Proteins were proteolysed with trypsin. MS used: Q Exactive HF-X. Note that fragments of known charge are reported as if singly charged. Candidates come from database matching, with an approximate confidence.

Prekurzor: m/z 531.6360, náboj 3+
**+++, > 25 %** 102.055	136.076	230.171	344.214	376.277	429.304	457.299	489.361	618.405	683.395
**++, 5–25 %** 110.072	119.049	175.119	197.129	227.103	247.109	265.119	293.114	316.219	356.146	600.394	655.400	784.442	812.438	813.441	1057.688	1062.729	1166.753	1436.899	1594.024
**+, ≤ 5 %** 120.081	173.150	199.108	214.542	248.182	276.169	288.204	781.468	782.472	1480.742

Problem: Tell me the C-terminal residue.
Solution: Lysine (K)

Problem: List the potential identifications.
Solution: (tmt)-NLPEEYELK(tmt)
ID confidence: almost certain, 99%
Other possibilities: n/a

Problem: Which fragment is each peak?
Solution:
102.055: E immonium
136.076: Y immonium
199.108: PE-CO internal
227.103: PE internal
230.171: intact tag
265.119: EY-CO internal
293.114: EY internal
316.219: a1
344.214: b1
356.146: PEE internal
376.277: y1
429.304: a2
457.299: b2
489.361: y2
600.394: y3-H2O
618.405: y3
655.400: a4
683.395: b4
781.468: y4
784.442: a5
812.438: b5

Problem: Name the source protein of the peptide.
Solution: DNA mismatch repair protein Msh6 (MSH6, P52701), residues 989 to 997.

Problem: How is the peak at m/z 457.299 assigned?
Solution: m/z 457.299 is assigned as b2, that is, the first 2 residues (NL), charge 1+.